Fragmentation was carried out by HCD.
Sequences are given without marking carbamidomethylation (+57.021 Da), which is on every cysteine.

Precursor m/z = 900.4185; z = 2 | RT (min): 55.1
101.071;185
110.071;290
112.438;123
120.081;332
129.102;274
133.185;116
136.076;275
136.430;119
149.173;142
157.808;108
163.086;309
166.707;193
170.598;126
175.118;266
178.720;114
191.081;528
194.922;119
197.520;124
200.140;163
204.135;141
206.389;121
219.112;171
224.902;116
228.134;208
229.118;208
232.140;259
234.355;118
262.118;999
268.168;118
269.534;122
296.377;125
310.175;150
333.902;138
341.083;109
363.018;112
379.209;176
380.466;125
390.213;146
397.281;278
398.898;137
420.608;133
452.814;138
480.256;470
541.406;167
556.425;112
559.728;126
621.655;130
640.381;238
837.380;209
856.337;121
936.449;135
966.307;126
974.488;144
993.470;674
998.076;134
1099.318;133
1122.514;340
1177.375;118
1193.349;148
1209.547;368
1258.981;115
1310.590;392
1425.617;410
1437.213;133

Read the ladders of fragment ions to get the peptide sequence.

Precursor (2+) at m/z 900.4185: neutral mass 1798.822 Da.

y series, reading in from the C-terminus, initial value water plus a proton (19.018):
y1 175.118: +156.100 = R
y2 232.140: +57.022 = G
y3 379.209: +147.069 = F
y4 480.256: +101.047 = T
y 837.380: +357.124 = a stretch that the mass alone does not identify
y 936.449: +99.069 = V
y 993.470: +57.021 = G
y 1122.514: +129.044 = E
y 1209.547: +87.033 = S
y 1310.590: +101.043 = T
y 1425.617: +115.027 = D
MH+ - last y ion: 374.21 = a stretch that the mass alone does not identify

b-ion ladder, read starting at the N-terminus, from a single proton (1.007):
b1 191.081: +190.074 = F with the terminal +43.01
b2 262.118: +71.037 = A

Across the two ladders, b 262.118 to the complement of y 1425.617: 113.10 = L/I

Reading, N- to C-terminus: (carb)-FALDTSEGV[gap 357.124]TFGR (unresolved stretches are given as masses). L stands for leucine or isoleucine, which have the same mass.

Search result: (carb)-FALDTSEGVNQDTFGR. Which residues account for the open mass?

357.124 = NQD (calculated 357.128)
Its calculated mass is 1798.812 Da, and the precursor gives 1798.822.

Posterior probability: 0.99
Peak annotations: 175.12 -> y1 +R, 232.14 -> y2 +G, 379.21 -> y3 +F, 480.26 -> y4 +T, 837.38 -> y7 +NQD, 936.45 -> y8 +V, 993.47 -> y9 +G, 1122.51 -> y10 +E, 1209.55 -> y11 +S, 1310.59 -> y12 +T, 1425.62 -> y13 +D, 191.08 -> b1 +(carb)-F, 262.12 -> b2 +A, 163.09 -> a1, 229.12 -> internal LD, 101.07 -> immonium Q, 120.08 -> immonium F